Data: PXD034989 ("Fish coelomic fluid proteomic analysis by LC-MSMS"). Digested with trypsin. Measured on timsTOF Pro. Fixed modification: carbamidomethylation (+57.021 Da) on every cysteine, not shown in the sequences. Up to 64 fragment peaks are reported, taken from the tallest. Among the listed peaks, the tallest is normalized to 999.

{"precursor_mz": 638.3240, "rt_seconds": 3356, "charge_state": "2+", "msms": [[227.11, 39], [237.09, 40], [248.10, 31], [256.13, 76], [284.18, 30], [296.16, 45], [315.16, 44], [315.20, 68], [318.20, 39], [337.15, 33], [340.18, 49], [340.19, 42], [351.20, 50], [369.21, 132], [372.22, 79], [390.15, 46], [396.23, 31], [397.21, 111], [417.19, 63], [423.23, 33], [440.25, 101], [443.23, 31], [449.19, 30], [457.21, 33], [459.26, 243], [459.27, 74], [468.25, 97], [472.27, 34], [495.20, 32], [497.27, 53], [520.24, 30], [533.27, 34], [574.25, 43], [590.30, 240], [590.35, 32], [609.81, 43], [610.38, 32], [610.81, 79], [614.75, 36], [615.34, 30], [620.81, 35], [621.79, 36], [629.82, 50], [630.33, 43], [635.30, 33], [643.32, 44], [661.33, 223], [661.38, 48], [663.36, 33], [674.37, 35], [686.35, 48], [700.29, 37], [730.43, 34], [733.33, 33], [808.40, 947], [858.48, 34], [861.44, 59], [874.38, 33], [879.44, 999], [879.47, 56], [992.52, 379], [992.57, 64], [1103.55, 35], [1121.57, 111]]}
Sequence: GPELAFAMSGPAK
Match probability: 99%
Molecular formula: C57H90N14O17S | Calculated monoisotopic mass: 1274.6329 Da | Error: +0.4 ppm | Share of listed intensity explained: 71% | Backbone bonds with an ion: 10 of 12 | Order taken from the database: P11-K13
Labelled peaks: 315.20 (y3) | 372.22 (y4) | 459.26 (y5) | 590.30 (y6) | 661.33 (y7) | 808.40 (y8) | 879.44 (y9) | 992.52 (y10) | 1121.57 (y11) | 609.81 (y12(2+)) | 397.21 (b4) | 468.25 (b5) | 686.35 (b7) | 643.32 (y7-H2O) | 861.44 (y9-H2O) | 1103.55 (y11-H2O) | 256.13 (a3) | 369.21 (a4) | 440.25 (a5) | 629.82 (p-NH3(2+)) | 340.18 (PEL internal)